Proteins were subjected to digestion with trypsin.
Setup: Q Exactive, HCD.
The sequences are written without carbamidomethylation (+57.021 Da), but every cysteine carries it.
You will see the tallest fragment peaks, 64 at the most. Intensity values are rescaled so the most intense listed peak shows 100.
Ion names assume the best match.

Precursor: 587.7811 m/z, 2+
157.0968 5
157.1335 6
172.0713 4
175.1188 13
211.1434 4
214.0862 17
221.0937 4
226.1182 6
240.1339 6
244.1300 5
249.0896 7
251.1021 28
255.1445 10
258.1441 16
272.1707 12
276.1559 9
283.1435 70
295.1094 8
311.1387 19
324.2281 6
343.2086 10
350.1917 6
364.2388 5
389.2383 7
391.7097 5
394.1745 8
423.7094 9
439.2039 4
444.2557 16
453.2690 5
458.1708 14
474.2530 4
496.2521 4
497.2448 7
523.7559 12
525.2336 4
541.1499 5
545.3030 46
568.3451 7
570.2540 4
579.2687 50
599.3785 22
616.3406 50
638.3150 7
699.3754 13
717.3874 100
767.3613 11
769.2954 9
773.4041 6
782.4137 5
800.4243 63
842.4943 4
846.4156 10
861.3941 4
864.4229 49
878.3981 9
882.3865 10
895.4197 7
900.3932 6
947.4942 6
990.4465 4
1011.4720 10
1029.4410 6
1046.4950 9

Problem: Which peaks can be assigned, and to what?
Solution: 175.1188 (y1) | 221.0937 (int. M[+15.9949]T-CO) | 249.0896 (int. M[+15.9949]T) | 255.1445 (y2-NH3) | 272.1707 (y2) | 283.1435 (a2) | 295.1094 (int. FM[+15.9949]) | 311.1387 (b2) | 343.2086 (y3) | 350.1917 (y7-H2O 2+) | 394.1745 (b3-CH4SO) | 423.7094 (y8-H2O 2+) | 444.2557 (y4) | 458.1708 (b3) | 497.2448 (y9-H2O 2+) | 545.3030 (y5) | 579.2687 (precursor-NH3 2+) | 616.3406 (y6) | 699.3754 (y7-H2O) | 717.3874 (y7) | 800.4243 (y8-CH4SO) | 846.4156 (y8-H2O) | 864.4229 (y8) | 947.4942 (y9-CH4SO)

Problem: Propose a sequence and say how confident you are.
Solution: YFM[+15.9949]TATTAPR
Certainty: firm, 99%

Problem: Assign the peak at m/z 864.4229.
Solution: The annotation at m/z 864.4229 is y8, which stands for the last 8 residues (MTATTAPR), charge 1+.